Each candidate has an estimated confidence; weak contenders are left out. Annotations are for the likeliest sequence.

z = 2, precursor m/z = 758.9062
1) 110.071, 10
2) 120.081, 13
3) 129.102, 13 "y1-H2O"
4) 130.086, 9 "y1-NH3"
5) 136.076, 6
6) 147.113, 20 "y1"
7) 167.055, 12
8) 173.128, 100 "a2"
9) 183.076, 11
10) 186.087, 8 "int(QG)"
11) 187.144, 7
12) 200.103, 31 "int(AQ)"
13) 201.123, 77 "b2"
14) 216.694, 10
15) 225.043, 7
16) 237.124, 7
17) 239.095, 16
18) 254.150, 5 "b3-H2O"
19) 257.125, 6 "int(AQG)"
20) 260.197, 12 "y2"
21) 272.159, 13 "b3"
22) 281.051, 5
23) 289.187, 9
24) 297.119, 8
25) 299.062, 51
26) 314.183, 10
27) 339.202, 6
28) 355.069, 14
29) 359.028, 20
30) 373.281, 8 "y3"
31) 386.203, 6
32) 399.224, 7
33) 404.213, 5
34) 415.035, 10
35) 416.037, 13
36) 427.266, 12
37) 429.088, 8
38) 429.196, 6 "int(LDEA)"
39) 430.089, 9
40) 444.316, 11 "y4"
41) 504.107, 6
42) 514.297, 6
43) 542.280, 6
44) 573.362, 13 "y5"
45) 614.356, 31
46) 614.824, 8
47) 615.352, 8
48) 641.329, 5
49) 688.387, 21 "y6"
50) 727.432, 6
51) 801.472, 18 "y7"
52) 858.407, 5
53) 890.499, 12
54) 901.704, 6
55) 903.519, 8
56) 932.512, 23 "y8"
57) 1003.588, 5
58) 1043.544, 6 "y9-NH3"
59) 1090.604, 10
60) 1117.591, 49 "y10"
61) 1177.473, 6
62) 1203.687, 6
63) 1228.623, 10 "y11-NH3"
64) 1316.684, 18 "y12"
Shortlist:
1) TVAQGQMLDEALIK (prob. 99%)
Mods: none
Elemental formula: C65H113N17O22S
Calculated monoisotopic mass: 1515.7967 Da
Explained intensity: 53%
Bonds covered: 11 of 13
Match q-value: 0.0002
Protein match: Adenylate kinase (A0A0F7STK4)
Position in protein: 156-169
Measured neutral mass: 1515.798 Da

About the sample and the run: The sample derives from Phaffia rhodozyma. Conditions of this sample: strain: CBS 6938; material: cells; time: 12 h culture; extract: K-ε-GG ubiquitin remnant peptide enrichment. The protein sample was treated with trypsin for digestion. Fragmentation was carried out by HCD, with Q Exactive HF-X as the instrument.